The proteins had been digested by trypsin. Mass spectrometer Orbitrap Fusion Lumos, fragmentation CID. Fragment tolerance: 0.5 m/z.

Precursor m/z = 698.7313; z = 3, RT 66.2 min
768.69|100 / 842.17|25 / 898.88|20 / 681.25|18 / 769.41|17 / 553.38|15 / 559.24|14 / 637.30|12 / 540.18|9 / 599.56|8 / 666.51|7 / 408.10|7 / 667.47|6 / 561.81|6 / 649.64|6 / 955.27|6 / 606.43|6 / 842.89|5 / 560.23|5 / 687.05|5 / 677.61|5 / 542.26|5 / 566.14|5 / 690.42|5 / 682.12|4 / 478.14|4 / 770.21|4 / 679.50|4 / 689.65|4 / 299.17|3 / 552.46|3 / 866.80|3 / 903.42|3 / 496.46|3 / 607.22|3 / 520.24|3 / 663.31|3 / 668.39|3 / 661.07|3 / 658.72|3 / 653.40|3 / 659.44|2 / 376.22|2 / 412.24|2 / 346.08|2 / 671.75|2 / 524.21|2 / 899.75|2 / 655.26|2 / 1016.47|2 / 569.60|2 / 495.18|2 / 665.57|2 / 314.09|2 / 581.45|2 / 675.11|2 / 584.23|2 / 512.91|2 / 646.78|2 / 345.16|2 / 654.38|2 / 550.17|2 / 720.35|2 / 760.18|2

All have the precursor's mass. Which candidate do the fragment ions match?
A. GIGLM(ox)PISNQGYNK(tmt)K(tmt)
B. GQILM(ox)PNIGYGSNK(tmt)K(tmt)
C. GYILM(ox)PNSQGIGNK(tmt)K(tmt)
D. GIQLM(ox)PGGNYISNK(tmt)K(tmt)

GQILM(ox)PNIGYGSNK(tmt)K(tmt), option B. Matched b and y ions stand at 3 for A, 13 for B, 1 for C and 11 for D.

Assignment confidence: 99%
Fragment annotation:
| m/z | ion |
|---|---|
| 376.22 | y1 |
| 606.43 | y7(2+) |
| 768.69 | y10(2+) |
| 842.17 | y11(2+) |
| 898.88 | y12(2+) |
| 599.56 | y12(3+) |
| 955.27 | y13(2+) |
| 637.30 | y13(3+) |
| 299.17 | b3 |
| 412.24 | b4 |
| 559.24 | b5 |
| 681.25 | b13(2+) |
| 542.26 | b5-NH3 |
| 560.23 | b5+i |